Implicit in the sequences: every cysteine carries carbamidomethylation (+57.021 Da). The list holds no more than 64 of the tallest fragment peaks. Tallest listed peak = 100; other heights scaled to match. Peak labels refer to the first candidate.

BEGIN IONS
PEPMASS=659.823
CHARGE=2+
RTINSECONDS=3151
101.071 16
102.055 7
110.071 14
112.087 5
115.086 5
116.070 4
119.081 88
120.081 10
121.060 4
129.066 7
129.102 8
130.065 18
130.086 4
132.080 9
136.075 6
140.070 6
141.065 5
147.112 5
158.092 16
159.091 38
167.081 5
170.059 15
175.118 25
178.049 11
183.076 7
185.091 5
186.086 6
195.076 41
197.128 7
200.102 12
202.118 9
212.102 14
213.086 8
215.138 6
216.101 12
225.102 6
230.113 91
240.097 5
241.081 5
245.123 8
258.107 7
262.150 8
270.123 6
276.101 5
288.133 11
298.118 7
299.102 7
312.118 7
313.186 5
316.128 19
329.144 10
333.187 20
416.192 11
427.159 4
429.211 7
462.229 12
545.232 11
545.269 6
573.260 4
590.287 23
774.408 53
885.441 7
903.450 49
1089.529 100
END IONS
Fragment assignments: 175.118: y1 +R, 262.150: y2 +S, 333.187: y3 +A, 462.229: y4 +E, 590.287: y5 +Q, 774.408: y7 +LA, 903.450: y8 +E, 1089.529: y9 +W, 545.269: y9^2, 230.113: b2 +TQ, 416.192: b3 +W, 545.232: b4 +E, 158.092: y1-17, 245.123: y2-17, 573.260: y5-17, 885.441: y8-18, 212.102: b2-18, 213.086: b2-17, 202.118: a2, 200.102: internal AQ, 240.097: internal QE-18, 258.107: internal QE, 288.133: internal WE-28, 298.118: internal WE-18, 313.186: internal LAQ, 316.128: internal WE, 329.144: internal AQE, 429.211: internal WEL, 101.071: immonium Q, 102.055: immonium E, 112.087: immonium R-17, 159.091: immonium W
Peptide: TQWELAQEASR
Match probability: 0.99
Elemental formula: C56H87N17O20; Calculated monoisotopic mass: 1317.6313 Da; Explained intensity: 64%; Precursor neutral mass: 1317.631 Da; Order not fixed by the main ion series: T1-Q2, L5-A6

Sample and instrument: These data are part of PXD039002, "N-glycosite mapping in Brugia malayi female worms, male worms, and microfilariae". The specimen is from Brugia malayi. Recorded for this sample: material: microfilariae; time: microfilariae; treatment: PNGase F deglycosylation in 18O water; extract: total tryptic peptides (no enrichment). The enzyme used for digestion was trypsin. Spectra from Q Exactive, fragmentation method HCD.